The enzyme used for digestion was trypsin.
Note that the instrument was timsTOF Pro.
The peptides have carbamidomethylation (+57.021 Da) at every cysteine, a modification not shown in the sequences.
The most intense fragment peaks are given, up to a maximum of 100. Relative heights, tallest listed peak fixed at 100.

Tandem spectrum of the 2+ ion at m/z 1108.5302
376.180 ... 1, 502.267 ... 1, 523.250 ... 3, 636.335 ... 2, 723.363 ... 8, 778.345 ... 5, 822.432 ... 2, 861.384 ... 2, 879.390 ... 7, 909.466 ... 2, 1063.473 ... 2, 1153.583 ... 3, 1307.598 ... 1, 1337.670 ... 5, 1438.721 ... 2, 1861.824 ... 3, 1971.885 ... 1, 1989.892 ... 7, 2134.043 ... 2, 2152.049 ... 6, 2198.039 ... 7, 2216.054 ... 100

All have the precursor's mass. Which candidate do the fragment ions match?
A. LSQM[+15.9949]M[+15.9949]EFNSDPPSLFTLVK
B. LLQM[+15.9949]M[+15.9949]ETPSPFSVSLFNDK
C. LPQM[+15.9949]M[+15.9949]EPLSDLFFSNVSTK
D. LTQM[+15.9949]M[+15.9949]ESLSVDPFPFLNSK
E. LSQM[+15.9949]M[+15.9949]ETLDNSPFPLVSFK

LLQM[+15.9949]M[+15.9949]ETPSPFSVSLFNDK, listed as B. Totals of matched b and y ions: 0 for A, 16 for B, 0 for C, 0 for D and 0 for E.

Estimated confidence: very high, 99%
Annotation: prec = 2216.054, y6 = 723.363, y17 = 1989.892, b7 = 879.390, b6 = 778.345, y12 = 1337.670, y10 = 1153.583, y4 = 523.250, y16 = 1861.824, y8 = 909.466, b7-H2O = 861.384, y5 = 636.335, b9 = 1063.473, y7 = 822.432, y13 = 1438.721, b4 = 502.267, b11 = 1307.598, y3 = 376.180, y17-H2O = 1971.885